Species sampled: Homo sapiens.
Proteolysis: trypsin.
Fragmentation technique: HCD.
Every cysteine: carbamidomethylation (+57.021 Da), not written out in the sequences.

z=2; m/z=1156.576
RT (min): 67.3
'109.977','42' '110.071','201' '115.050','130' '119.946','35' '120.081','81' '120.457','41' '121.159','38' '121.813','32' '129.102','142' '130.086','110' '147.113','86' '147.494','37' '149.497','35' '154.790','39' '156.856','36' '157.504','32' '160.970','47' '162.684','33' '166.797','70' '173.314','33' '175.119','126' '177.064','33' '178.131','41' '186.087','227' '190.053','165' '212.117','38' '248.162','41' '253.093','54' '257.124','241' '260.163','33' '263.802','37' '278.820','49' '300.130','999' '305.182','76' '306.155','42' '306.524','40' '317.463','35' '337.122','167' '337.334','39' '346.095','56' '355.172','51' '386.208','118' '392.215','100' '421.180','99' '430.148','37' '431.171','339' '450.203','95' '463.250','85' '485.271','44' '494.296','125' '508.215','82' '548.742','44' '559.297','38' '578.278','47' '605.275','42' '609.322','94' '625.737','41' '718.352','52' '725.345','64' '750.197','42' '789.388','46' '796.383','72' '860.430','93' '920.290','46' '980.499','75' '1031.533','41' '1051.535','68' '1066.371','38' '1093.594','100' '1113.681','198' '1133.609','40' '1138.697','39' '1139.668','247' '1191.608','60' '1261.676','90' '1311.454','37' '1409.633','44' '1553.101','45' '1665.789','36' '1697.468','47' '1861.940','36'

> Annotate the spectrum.
imm(H) = 110.07, b1+ = 115.05, imm(F) = 120.08, y1-H2O+ = 129.10, y1-NH3+ = 130.09, y1+ = 147.11, b2+ = 186.09, y2+ = 248.16, int. HD = 253.09, b3+ = 300.13, y3+ = 305.18, int. PAH = 306.16, y4+ = 392.22, int. PAHD = 421.18, b4+ = 431.17, y5+ = 463.25, int. PAHDS = 508.22, y6+ = 578.28, y7+ = 725.35, y8+ = 796.38, y10+ = 980.50, y11+ = 1051.54, y13+ = 1261.68

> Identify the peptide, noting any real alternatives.
(+43.01)-AANMIPAHDSPLAALAFDASGTK (0.99)